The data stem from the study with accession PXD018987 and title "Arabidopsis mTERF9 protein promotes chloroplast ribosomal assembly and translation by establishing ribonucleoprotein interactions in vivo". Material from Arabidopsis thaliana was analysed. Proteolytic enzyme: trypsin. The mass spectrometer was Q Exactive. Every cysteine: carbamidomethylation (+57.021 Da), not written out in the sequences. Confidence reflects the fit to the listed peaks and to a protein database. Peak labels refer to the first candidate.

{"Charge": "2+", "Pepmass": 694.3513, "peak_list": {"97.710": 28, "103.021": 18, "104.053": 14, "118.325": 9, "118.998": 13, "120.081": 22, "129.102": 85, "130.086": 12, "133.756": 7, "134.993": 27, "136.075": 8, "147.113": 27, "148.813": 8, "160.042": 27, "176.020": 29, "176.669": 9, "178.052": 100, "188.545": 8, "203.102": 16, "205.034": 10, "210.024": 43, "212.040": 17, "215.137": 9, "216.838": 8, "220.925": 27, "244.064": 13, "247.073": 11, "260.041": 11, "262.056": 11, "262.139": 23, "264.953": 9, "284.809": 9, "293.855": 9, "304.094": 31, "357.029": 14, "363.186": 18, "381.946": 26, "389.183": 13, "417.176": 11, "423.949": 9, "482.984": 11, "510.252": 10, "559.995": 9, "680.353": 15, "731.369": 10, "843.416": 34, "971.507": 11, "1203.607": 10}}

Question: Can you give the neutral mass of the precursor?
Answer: Subtract 1.00728 from the m/z and multiply the result by 2: 1386.688 Da.

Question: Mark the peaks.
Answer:
- y1-H2O, 129.102
- y7, 843.416
- b3, 304.094
- y1, 147.113
- y2, 262.139
- immonium F, 120.081
- y3, 363.186
- y6, 680.353
- immonium M, 104.053
- a4, 389.183
- y1-NH3, 130.086
- b4, 417.176
- y8, 971.507
- b2, 247.073
- y4, 510.252
- immonium Y, 136.075

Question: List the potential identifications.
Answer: MDGIKYAVFTDK - confident